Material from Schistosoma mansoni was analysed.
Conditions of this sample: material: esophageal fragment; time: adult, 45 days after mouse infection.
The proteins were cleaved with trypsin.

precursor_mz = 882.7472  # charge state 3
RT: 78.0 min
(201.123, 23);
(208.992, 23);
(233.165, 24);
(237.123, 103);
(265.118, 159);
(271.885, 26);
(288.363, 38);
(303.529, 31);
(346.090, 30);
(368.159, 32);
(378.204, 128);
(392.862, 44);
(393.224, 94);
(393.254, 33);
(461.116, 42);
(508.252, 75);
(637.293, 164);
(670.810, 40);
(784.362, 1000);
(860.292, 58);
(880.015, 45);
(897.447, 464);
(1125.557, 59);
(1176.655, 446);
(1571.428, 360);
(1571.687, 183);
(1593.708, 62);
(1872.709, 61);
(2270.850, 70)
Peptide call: TYLVSNVGGGIDDDDDLIFEDFAR [probable]
Modified residues: none | Chemical formula: C116H172N28O43 | Intensity explained: 59% | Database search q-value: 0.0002 | Taxon: Schistosoma mansoni
Fragment ions:
m/z 237.123: a2
m/z 265.118: b2
m/z 346.090: internal DDD
m/z 378.204: b3
m/z 393.224: y3
m/z 461.116: internal DDDD
m/z 508.252: y4
m/z 637.293: y5
m/z 784.362: y6
m/z 897.447: y7
m/z 1125.557: y9